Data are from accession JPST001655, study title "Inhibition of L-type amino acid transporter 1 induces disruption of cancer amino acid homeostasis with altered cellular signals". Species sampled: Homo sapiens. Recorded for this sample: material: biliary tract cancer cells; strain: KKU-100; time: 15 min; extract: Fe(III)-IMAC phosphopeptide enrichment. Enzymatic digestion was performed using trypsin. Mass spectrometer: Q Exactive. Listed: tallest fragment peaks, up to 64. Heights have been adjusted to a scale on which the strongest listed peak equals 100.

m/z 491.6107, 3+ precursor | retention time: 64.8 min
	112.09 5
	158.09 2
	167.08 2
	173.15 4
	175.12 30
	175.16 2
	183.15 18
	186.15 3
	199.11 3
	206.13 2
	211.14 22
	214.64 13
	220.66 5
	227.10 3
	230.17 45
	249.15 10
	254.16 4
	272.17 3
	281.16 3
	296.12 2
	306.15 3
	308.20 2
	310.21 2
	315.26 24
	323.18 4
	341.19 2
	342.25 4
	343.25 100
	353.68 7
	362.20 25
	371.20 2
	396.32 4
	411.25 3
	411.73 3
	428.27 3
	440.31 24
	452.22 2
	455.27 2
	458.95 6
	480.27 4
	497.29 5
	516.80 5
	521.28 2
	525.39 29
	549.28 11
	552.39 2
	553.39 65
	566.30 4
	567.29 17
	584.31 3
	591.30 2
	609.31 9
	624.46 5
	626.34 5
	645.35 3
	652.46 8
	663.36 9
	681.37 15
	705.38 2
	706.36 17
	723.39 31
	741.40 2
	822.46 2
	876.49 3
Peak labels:
112.09  immonium R-NH3
158.09  y1-NH3+
175.12  y1+
183.15  int(PL-CO)
199.11  int(PE-CO)
206.13  y3-NH3++
211.14  int(PL)
214.64  y3++
227.10  int(PE)
230.17  tag ion
249.15  y4-H3PO4++
254.16  int(PR)
310.21  int(PLV)
315.26  a1+
343.25  b1+
362.20  y6-H3PO4++
411.25  y3-NH3+
411.73  y7-H3PO4++
428.27  y3+
440.31  b2+
458.95  precursor-H3PO4+++
497.29  y4-H3PO4+
516.80  y9-H3PO4++
525.39  a3+
553.39  b3+
624.46  a4+
626.34  y5-H3PO4+
652.46  b4+
723.39  y6-H3PO4+
822.46  y7-H3PO4+
Sequence: (+229.16)-LPLVPES(+79.97)PRR - 0.99
Molecular formula: C60[13C]4H111N17[15N]O19P
Theoretical neutral mass: 1471.8115 Da
Precursor error: -0.8 ppm
Backbone bonds with an ion: 6 of 9
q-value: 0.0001
Protein match: Zinc finger C3HC-type protein 1 (ZC3HC1, Q86WB0)
Location: 315-324
Order taken from the database: P5-S7, P8-R9